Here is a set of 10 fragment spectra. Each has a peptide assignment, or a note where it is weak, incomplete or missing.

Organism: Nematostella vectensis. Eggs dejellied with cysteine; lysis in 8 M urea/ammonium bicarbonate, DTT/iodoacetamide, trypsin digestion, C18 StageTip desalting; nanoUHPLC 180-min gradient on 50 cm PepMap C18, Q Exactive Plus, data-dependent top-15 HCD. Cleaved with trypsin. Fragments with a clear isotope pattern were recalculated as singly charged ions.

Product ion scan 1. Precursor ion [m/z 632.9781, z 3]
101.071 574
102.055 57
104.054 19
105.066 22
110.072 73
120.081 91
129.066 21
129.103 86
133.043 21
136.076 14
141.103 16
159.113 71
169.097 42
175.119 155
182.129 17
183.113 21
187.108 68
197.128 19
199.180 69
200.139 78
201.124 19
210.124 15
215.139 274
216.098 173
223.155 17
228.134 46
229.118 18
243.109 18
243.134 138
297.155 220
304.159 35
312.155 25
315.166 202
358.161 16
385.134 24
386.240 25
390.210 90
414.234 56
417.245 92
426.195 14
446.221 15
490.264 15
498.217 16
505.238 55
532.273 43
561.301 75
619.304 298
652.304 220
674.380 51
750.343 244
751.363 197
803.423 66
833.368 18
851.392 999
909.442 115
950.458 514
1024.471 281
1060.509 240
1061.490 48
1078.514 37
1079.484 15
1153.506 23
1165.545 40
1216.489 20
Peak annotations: 175.119 -> y1+ +R, 490.264 -> y4+ +ESV, 561.301 -> y5+ +A, 674.380 -> y6+ +I, 803.423 -> y7+ +E, 498.217 -> b8++, 101.071 -> immonium Q, 102.055 -> immonium E, 120.081 -> immonium F, 133.043 -> immonium C(cam)
Possible sequences: {"KFSNQETC(cam)VEIAESVR": "90%"}
Formula: C79H129N23O29S
Calculated mass: 1895.9047 Da
Precursor error: +4.1 ppm
Protein's organism: Nematostella vectensis
Neutral mass: 1895.912 Da

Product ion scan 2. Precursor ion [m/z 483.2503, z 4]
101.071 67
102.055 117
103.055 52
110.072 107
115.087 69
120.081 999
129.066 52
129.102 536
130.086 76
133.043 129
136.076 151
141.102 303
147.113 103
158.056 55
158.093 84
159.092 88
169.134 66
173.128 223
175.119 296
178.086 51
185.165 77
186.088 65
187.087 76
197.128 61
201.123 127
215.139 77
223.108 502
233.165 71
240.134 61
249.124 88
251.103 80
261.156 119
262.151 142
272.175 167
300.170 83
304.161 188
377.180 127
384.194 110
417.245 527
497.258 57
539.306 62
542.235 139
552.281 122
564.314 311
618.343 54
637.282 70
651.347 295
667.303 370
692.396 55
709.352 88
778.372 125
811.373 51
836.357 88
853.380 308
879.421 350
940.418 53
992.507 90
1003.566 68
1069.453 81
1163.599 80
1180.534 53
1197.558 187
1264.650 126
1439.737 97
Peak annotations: 147.113 -> y1+ +K, 618.343 -> y5+, 778.372 -> y6+ +C(cam), 879.421 -> y7+ +T, 992.507 -> y8+ +I, 542.235 -> b5+, 129.102 -> y1-H2O+, 130.086 -> y1-NH3+, 249.124 -> a2+, 102.055 -> immonium E, 110.072 -> immonium H, 120.081 -> immonium F, 133.043 -> immonium C(cam)
Possible sequences: {"FEGHAPVTVITC(cam)EDKVK": "90%"}
Formula: C85H136N22O27S
Calculated mass: 1928.9666 Da
Precursor error: +2.8 ppm
Protein's organism: Nematostella vectensis
Neutral mass: 1928.972 Da

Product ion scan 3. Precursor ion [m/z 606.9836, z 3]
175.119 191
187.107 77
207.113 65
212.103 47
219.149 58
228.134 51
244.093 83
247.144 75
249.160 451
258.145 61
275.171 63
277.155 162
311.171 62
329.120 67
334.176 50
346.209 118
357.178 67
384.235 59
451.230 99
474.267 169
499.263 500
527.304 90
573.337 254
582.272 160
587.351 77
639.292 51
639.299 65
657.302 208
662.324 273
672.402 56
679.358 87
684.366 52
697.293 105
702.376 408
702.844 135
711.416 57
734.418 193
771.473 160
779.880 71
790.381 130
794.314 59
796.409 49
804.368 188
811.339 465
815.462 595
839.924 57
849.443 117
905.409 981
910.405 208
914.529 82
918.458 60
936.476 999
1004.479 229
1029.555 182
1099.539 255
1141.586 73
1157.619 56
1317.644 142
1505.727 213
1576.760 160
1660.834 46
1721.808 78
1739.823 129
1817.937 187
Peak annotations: 275.171 -> y2+ +QK, 346.209 -> y3+ +A, 573.337 -> y5+ +NL, 702.376 -> y6+ +E, 815.462 -> y7+ +L, 914.529 -> y8+ +V, 1029.555 -> y9+ +D, 1157.619 -> y10+ +Q, 384.235 -> b3+ +RNL, 499.263 -> b4+ +D, 662.324 -> b5+ +Y, 790.381 -> b6+ +Q, 905.409 -> b7+ +D, 1004.479 -> b8+ +V, 258.145 -> y2-NH3+, 684.366 -> y6-H2O+, 357.178 -> int(LEN)
Possible sequences: {"RNLDYQDVLENLAQK": "99%"}
Formula: C78H127N23O27
Calculated mass: 1817.9272 Da
Precursor error: +1.0 ppm
Protein's organism: Nematostella vectensis
Neutral mass: 1817.929 Da

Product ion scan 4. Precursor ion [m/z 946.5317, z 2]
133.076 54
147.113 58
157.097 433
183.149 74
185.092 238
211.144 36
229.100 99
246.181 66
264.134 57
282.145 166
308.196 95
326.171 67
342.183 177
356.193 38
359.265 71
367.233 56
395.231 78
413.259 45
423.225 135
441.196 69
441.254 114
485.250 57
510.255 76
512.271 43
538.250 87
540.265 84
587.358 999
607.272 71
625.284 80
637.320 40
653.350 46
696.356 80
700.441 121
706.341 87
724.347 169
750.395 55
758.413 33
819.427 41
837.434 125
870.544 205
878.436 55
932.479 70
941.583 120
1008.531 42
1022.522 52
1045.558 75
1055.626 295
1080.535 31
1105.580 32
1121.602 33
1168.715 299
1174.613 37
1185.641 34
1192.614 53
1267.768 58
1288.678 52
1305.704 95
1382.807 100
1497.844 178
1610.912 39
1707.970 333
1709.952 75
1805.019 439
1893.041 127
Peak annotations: 147.113 -> y1+ +K, 246.181 -> y2+ +V, 359.265 -> y3+ +L, 587.358 -> y5+ +PM, 700.441 -> y6+ +I, 870.544 -> y8+ +GL, 941.583 -> y9+ +A, 1055.626 -> y10+ +N, 1168.715 -> y11+ +I, 1267.768 -> y12+ +V, 1382.807 -> y13+ +D, 1497.844 -> y14+ +D, 1610.912 -> y15+ +I, 1707.970 -> y16+ +P, 1805.019 -> y17+ +P, 185.092 -> b2+ +SP, 282.145 -> b3+ +P, 395.231 -> b4+ +I, 510.255 -> b5+ +D, 625.284 -> b6+ +D, 724.347 -> b7+ +V, 837.434 -> b8+ +I, 1022.522 -> b10+ +NA, 1192.614 -> b12+ +GL, 1305.704 -> b13+ +I, 264.134 -> b3-H2O+, 607.272 -> b6-H2O+, 706.341 -> b7-H2O+, 819.427 -> b8-H2O+, 1174.613 -> b12-H2O+, 1288.678 -> b13-NH3+, 157.097 -> a2+, 367.233 -> a4+, 696.356 -> a7+, 183.149 -> int(PI-CO), 211.144 -> int(PI), 229.100 -> int(PM), 308.196 -> int(PPI), 326.171 -> int(PID), 342.183 -> int(IPM), 356.193 -> int(INAG), 423.225 -> int(PPID), 441.196 -> int(PIDD), 441.254 -> int(PMLV), 538.250 -> int(PPIDD), 540.265 -> int(PIDDV), 637.320 -> int(PPIDDV), 653.350 -> int(PIDDVI)
Possible sequences: {"SPPIDDVINAGLIPMLVK": "99%"}
Formula: C86H146N20O25S
Calculated mass: 1891.0489 Da
Precursor error: -0.0 ppm
Protein's organism: Nematostella vectensis
Neutral mass: 1891.049 Da

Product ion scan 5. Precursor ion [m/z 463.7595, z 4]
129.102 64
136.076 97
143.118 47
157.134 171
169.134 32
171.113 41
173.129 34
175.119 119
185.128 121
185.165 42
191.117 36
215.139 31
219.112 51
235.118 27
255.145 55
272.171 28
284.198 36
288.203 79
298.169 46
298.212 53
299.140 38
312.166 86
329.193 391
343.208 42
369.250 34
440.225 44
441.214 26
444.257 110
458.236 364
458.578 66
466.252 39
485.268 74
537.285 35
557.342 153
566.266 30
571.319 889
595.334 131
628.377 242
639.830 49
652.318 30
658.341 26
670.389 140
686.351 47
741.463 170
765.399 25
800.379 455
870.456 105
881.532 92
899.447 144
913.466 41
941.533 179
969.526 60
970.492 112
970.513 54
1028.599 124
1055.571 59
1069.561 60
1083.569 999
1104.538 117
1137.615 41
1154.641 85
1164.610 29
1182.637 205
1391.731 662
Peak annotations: 175.119 -> y1+ +R, 272.171 -> y2+ +P, 329.193 -> y3+ +G, 458.236 -> y4+ +E, 571.319 -> y5+ +I, 670.389 -> y6+ +V, 171.113 -> b2+ +LG, 284.198 -> b3+ +I, 870.456 -> b9+, 969.526 -> b10+ +V, 485.268 -> b10++, 1083.569 -> b11+ +N, 1182.637 -> b12+ +V, 255.145 -> y2-NH3+, 312.166 -> y3-NH3+, 440.225 -> y4-H2O+, 441.214 -> y4-NH3+, 143.118 -> a2+, 941.533 -> a10+, 1055.571 -> a11+, 1154.641 -> a12+, 235.118 -> int(PH)
Possible sequences: {"LGIPHHASGVNVVIEGPR": "99%"}
Formula: C82H134N26O23
Calculated mass: 1851.0115 Da
Precursor error: -1.4 ppm
Protein's organism: Nematostella vectensis
Neutral mass: 1851.009 Da

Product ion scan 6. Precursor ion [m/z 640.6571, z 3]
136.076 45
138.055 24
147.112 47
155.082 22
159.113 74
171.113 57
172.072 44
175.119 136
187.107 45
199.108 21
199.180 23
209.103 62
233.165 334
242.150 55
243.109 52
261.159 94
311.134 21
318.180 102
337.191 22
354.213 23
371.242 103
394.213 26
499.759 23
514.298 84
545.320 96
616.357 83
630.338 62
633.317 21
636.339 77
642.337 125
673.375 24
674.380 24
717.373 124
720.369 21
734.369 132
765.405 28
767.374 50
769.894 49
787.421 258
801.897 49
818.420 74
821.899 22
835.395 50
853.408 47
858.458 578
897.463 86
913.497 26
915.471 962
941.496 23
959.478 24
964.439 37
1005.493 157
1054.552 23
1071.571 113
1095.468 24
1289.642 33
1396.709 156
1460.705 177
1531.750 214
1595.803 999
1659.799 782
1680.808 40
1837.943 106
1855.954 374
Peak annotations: 175.119 -> y1+ +R, 1071.571 -> y9+, 1289.642 -> y11+ +AM(ox), 1460.705 -> y13+ +GN, 1531.750 -> y14+ +A, 801.897 -> y15++ +A, 1659.799 -> y16+ +G, 261.159 -> b2+ +FL, 318.180 -> b3+ +G, 1054.552 -> y9-NH3+, 1396.709 -> y13-CH4SO+, 769.894 -> y15-CH4SO++, 1595.803 -> y16-CH4SO+, 821.899 -> y16-NH3++, 233.165 -> a2+, 242.150 -> int(LGA), 243.109 -> int(AGN)
Possible sequences: {"FLGAAGNAM(ox)PTSC(cam)VPVRR": "90%"}
Formula: C81H134N26O24S2
Calculated mass: 1918.9506 Da
Precursor error: -0.6 ppm
Neutral mass: 1918.949 Da

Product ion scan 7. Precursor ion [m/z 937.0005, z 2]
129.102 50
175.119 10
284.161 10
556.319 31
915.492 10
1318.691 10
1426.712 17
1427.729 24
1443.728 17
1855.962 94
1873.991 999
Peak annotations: 175.119 -> y1+ +R, 556.319 -> y5+, 1443.728 -> y12+, 1426.712 -> y12-NH3+, 284.161 -> b3-H2O+
Possible sequences: {"STIKPQVDRYELPNGR": "60%"}
Neutral mass: 1871.986 Da

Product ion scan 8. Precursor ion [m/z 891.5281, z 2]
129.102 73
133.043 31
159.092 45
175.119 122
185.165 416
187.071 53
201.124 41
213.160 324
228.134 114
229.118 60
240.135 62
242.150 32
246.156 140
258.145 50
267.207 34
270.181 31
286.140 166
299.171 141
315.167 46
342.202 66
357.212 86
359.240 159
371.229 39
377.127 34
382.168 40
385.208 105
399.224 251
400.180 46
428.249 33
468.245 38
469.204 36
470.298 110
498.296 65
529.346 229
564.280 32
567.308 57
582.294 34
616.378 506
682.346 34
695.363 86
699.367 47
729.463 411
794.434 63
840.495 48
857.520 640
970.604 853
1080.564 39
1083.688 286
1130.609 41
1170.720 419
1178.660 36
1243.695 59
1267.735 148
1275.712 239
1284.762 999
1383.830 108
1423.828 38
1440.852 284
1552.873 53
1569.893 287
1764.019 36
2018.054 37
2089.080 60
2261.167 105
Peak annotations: 175.119 -> y1+ +R, 246.156 -> y2+ +A, 359.240 -> y3+ +L, 529.346 -> y5+ +GL, 616.378 -> y6+ +S, 729.463 -> y7+ +L, 857.520 -> y8+ +Q, 970.604 -> y9+ +L, 1083.688 -> y10+ +L, 1170.720 -> y11+ +S, 1284.762 -> y12+ +N, 1383.830 -> y13+ +V, 1440.852 -> y14+ +G, 1569.893 -> y15+ +E, 213.160 -> b2+ +IV, 342.202 -> b3+ +E, 399.224 -> b4+ +G, 498.296 -> b5+ +V, 699.367 -> b7+ +NS, 840.495 -> y8-NH3+, 1267.735 -> y12-NH3+, 1552.873 -> y15-NH3+, 682.346 -> b7-NH3+, 794.434 -> b8-H2O+, 185.165 -> a2+, 371.229 -> a4+, 470.298 -> a5+, 187.071 -> int(EG), 201.124 -> int(SL), 229.118 -> int(VE), 240.135 -> int(LSG-H2O), 242.150 -> int(LQ), 258.145 -> int(LSG), 286.140 -> int(VEG), 315.167 -> int(NSL), 385.208 -> int(VEGV), 400.180 -> int(EGVN), 428.249 -> int(NSLL)
Possible sequences: {"IVEGVNSLLQLSGLLAR": "99%"}
Formula: C79H140N22O24
Calculated mass: 1781.0411 Da
Precursor error: +0.3 ppm
Protein's organism: Nematostella vectensis
Neutral mass: 1781.042 Da

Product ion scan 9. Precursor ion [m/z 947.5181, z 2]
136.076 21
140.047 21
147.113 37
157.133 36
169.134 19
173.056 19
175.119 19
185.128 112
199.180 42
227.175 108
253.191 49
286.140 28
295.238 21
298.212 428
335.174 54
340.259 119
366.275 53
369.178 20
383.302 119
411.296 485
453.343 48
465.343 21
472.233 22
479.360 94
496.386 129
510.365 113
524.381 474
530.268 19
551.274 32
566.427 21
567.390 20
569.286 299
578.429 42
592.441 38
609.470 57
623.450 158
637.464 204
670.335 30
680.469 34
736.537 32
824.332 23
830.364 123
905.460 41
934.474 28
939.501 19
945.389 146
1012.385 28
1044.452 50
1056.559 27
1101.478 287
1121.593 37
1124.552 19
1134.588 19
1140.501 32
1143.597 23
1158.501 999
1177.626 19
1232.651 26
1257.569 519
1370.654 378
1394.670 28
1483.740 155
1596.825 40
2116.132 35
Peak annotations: 147.113 -> y1+ +K, 335.174 -> y3+ +GM, 472.233 -> y4+ +H, 569.286 -> y5+ +P, 670.335 -> y6+ +T, 830.364 -> y7+ +C(cam), 945.389 -> y8+ +D, 1044.452 -> y9+ +V, 1101.478 -> y10+ +G, 1158.501 -> y11+ +G, 1257.569 -> y12+ +V, 1370.654 -> y13+ +L, 1483.740 -> y14+ +L, 1596.825 -> y15+ +L, 185.128 -> b2+ +AL, 298.212 -> b3+ +L, 411.296 -> b4+ +L, 524.381 -> b5+ +L, 637.464 -> b6+ +L, 736.537 -> b7+ +V, 1140.501 -> y11-H2O+, 157.133 -> a2+, 383.302 -> a4+, 496.386 -> a5+, 609.470 -> a6+, 199.180 -> int(LL-CO), 227.175 -> int(LL), 340.259 -> int(LLL), 453.343 -> int(LLLL)
Possible sequences: {"ALLLLLVGGVDC(cam)TPHGMK": "99%"}
Formula: C84H144N22O23S2
Calculated mass: 1893.0216 Da
Precursor error: +0.0 ppm
Protein's organism: Nematostella vectensis
Neutral mass: 1893.022 Da

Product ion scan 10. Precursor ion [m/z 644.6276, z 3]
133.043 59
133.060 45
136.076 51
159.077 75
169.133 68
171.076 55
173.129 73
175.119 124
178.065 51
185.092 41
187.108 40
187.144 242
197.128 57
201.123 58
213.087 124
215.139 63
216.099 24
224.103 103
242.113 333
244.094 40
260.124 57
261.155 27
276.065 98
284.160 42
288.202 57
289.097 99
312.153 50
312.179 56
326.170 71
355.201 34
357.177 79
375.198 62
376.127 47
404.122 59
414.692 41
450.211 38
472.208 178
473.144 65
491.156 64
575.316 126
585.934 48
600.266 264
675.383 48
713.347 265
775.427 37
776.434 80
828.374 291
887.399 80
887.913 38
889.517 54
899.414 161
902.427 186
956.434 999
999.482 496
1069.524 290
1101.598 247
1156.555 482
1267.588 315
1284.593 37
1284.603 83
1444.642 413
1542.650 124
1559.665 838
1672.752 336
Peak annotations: 175.119 -> y1+ +R, 312.179 -> y2+ +H, 472.208 -> y3+ +C(cam), 600.266 -> y4+ +Q, 713.347 -> y5+ +I, 357.177 -> y5++, 828.374 -> y6+ +D, 414.692 -> y6++, 899.414 -> y7+ +A, 450.211 -> y7++, 956.434 -> y8+ +G, 1069.524 -> y9+ +L, 1156.555 -> y10+ +S, 1284.603 -> y11+ +Q, 1444.642 -> y12+ +C(cam), 1559.665 -> y13+ +D, 1672.752 -> y14+ +L, 887.399 -> y15++ +T, 159.077 -> b2+ +AS, 260.124 -> b3+ +T, 1267.588 -> y11-NH3+, 1542.650 -> y13-NH3+, 242.113 -> b3-H2O+, 355.201 -> b4-H2O+, 173.129 -> int(SL-CO), 187.144 -> int(TL-CO), 197.128 -> int(TL-H2O), 201.123 -> int(SL), 215.139 -> int(TL), 216.099 -> int(QS), 244.094 -> int(GAD), 276.065 -> int(DC(cam)), 289.097 -> int(C(cam)Q), 376.127 -> int(C(cam)QS), 404.122 -> int(DC(cam)Q), 491.156 -> int(DC(cam)QS), 133.043 -> immonium C(cam)
Possible sequences: {"ASTLDC(cam)QSLGADIQC(cam)HR": "99%"}
Formula: C76H126N26O29S2
Calculated mass: 1930.8625 Da
Precursor error: -0.8 ppm
Protein's organism: Nematostella vectensis
Neutral mass: 1930.861 Da